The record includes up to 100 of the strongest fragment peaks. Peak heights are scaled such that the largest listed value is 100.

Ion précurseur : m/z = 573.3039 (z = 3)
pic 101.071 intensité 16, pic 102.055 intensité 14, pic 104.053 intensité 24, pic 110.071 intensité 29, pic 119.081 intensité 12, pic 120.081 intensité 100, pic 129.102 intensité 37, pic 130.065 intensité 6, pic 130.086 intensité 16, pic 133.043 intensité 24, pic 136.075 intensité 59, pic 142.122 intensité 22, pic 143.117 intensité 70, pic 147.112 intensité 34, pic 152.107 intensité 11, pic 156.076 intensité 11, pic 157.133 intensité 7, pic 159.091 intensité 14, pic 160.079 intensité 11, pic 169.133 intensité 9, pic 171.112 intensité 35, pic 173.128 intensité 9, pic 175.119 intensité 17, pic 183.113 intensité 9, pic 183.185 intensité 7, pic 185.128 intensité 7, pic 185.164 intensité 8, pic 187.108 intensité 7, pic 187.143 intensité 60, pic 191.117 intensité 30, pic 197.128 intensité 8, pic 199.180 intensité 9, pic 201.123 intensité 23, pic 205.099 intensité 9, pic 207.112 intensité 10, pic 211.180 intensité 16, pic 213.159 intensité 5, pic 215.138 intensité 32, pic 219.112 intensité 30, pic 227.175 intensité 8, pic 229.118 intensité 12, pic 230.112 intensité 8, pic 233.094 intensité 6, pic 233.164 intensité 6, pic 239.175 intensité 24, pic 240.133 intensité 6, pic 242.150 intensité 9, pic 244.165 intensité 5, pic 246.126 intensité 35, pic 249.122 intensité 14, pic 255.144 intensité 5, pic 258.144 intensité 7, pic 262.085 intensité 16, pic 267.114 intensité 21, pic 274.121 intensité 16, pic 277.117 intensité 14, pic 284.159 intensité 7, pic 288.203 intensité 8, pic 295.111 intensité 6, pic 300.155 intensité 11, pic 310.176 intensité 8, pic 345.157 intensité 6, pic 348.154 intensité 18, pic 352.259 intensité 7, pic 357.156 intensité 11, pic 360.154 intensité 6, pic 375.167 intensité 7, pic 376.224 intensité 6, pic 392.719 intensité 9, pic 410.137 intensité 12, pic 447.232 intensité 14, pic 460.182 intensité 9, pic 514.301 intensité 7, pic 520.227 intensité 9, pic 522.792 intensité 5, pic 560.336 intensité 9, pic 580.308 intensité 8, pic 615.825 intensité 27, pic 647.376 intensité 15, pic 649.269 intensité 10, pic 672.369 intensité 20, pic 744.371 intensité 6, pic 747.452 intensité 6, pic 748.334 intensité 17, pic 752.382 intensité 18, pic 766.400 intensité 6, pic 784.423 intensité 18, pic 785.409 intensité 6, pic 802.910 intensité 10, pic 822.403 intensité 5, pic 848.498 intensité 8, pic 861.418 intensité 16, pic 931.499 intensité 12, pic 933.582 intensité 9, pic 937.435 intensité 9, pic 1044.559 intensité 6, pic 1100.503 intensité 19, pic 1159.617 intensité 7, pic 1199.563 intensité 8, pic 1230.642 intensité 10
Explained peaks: 101.071 is Imm-Q; 110.071 is Imm-H; 120.081 is Imm-F; 129.102 is y1-H2O; 130.086 is y1-NH3; 133.043 is Imm-C(cam); 147.112 is y1; 187.143 is a2; 197.128 is b2-H2O; 215.138 is b2; 258.144 is y2-NH3; 300.155 is internal LAD; 345.157 is internal C(cam)LA; 357.156 is b3-H2O; 375.167 is b3; 376.224 is y3; 392.719 is y7^2; 460.182 is internal C(cam)LAD; 522.792 is y9^2; 560.336 is y5; 580.308 is y10^2; 615.825 is y11^2; 647.376 is y6; 672.369 is y12^2; 752.382 is y13^2; 784.423 is y7; 802.910 is y14^2; 931.499 is y8; 1159.617 is y10; 1230.642 is y11
Leading candidate: LTC(cam)LADLFHSIATQK 99%
Calculated monoisotopic mass: 1716.8869 Da
Precursor mass error: +1.7 ppm
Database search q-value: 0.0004
Precursor neutral mass: 1716.890 Da
Termini: one end was not made by the enzyme

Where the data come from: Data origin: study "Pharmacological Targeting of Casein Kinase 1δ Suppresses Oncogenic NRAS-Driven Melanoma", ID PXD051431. The sample was sourced from Homo sapiens. Sample details: material: cells; treatment: bait: FLAG-S-USP46; extract: tandem affinity purification (anti-FLAG then S-protein). The proteins underwent trypsin digestion. Setup: Q Exactive, HCD.